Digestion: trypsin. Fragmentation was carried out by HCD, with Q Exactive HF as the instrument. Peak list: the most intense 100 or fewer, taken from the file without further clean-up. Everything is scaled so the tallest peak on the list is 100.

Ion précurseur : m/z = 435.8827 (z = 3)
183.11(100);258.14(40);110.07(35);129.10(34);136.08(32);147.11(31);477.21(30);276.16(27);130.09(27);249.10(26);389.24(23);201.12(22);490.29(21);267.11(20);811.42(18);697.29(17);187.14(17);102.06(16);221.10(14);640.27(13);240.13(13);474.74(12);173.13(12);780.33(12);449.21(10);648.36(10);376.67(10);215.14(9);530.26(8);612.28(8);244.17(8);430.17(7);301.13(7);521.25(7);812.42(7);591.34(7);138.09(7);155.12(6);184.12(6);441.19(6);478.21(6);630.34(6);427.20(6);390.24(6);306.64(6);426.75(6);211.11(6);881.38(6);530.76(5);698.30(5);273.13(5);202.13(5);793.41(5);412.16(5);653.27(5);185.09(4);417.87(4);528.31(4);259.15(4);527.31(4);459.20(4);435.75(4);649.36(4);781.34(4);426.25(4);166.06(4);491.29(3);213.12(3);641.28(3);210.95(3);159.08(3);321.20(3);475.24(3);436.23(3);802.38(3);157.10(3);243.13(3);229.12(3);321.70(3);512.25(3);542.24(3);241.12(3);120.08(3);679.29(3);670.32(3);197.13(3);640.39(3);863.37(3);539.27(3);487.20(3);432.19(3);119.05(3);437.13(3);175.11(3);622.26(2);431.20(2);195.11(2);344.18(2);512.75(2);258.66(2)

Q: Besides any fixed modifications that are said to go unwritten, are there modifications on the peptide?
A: No modification to report.

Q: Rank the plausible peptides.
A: {"EVEHYGTTIEK": "99%"}

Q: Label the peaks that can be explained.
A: a1 (102.06), imm H (110.07), y1-H2O (129.10), y1-NH3 (130.09), imm Y (136.08), y1 (147.11), internal-GT (159.08), internal-TI-CO (187.14), internal-TI-H2O (197.13), a2 (201.12), a2 isotope (202.13), b2-H2O (211.11), internal-TI (215.14), b2 (229.12), internal-IE (243.13), internal-EH-H2O (249.10), y2-H2O (258.14), y2-H2O isotope (259.15), internal-EH (267.11), internal-HY-CO (273.13), y2 (276.16), internal-HY (301.13), internal-TIE (344.18), y3 (389.24), y3 isotope (390.24), internal-EHY-H2O (412.16), internal-EHY (430.17), internal-HYGT (459.20), y8^2 (474.74), y8^2 isotope (475.24), b4-H2O (477.21), b4-H2O isotope (478.21), internal-EHYG (487.20), y4 (490.29), y4 isotope (491.29), y9-H2O^2 (530.26), y9-H2O^2 isotope (530.76), y9^2 (539.27), y5 (591.34), y6-H2O (630.34), b5-H2O (640.27), b5-H2O isotope (641.28), y6 (648.36), y6 isotope (649.36), b6-H2O (697.29), b6-H2O isotope (698.30), y7-H2O (793.41), y7 (811.42), y7 isotope (812.42)

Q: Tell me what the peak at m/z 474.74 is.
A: The ion at m/z 474.74 is y8^2, corresponding to the last 8 residues (HYGTTIEK), charge 2+.

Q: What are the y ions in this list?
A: y1, y2, y3, y4, y5, y6, y7, y8 and y9.

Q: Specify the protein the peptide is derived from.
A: Lipoxygenase 6, chloroplastic (LOX6, Q9CAG3, Arabidopsis thaliana), residues 464 to 474 (other genes whose proteins hold it: 3).